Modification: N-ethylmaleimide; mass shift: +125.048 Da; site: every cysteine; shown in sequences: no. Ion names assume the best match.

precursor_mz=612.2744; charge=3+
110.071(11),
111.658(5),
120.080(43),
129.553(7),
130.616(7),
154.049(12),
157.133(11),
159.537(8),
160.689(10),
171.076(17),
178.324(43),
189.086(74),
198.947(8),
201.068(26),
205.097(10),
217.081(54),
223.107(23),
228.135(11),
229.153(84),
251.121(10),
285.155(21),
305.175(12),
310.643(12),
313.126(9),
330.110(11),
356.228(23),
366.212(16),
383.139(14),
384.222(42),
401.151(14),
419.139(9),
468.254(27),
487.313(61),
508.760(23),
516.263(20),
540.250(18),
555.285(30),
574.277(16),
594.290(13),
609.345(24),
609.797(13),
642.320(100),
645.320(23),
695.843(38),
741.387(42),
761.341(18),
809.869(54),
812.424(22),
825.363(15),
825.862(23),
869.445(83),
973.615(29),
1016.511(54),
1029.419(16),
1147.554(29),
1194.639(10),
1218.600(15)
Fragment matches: 110.071 [immonium H] | 120.080 [immonium F] | 189.086 [a2] | 205.097 [int(FG)] | 217.081 [b2] | 228.135 [int(GAV)] | 330.110 [int(CT)] | 383.139 [int(CTA-H2O)] | 401.151 [int(CTA)] | 468.254 [y4] | 508.760 [y10++] | 540.250 [y15+++] | 555.285 [y5] | 574.277 [y11++] | 609.797 [y12++] | 642.320 [y6] | 645.320 [y13++] | 695.843 [y14++] | 741.387 [y7] | 809.869 [y15++] | 812.424 [y8] | 869.445 [y9] | 1016.511 [y10] | 1147.554 [y11] | 1218.600 [y12]
Plausible peptides:
1. SECTAAMFGAVSSPSHK - near certain
Modifications: only the fixed ones | Theoretical neutral mass: 1833.8026 Da | Explained intensity: 56% | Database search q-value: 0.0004

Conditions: The study covers Yarrowia lipolytica and Rhodotorula toruloides. Experimental condition: strain: IFO0880; material: cells; method: label-free data-dependent acquisition, Orbitrap Fusion Lumos. The sample was digested using trypsin. The spectra were recorded with HCD fragmentation.